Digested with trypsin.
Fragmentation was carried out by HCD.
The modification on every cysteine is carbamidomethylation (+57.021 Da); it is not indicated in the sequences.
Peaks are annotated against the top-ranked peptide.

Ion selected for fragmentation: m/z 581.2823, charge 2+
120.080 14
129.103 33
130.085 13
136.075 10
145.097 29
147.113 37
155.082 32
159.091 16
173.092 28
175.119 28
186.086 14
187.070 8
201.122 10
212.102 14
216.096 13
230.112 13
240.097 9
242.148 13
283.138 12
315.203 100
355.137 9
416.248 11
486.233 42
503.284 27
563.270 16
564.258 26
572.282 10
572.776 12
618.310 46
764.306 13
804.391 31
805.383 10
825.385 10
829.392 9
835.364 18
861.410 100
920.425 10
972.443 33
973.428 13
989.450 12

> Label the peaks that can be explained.
y1	147.113
y3	315.203
y4	416.248
y5	503.284
y6	618.310
y7	804.391
y8	861.410
b2	173.092
y1-18	129.103
y1-17	130.085
y2-17	201.122
y9-17	972.443
y9-18^2	486.233
b2-18	155.082
b3-18	283.138
a2	145.097
p-18^2	572.282
p-17^2	572.776
int. QG	186.086
int. TQ-18	212.102
int. TQ	230.112
W immonium	159.091

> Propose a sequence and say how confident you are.
ATQGWDSTPAK
Estimated confidence: very strong

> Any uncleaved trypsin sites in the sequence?
No missed sites.

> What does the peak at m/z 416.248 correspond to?
The identity of the m/z 416.248 peak is y4: the last 4 residues (TPAK), charge 1+.

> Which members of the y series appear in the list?
y1, y3, y4, y5, y6, y7 and y8.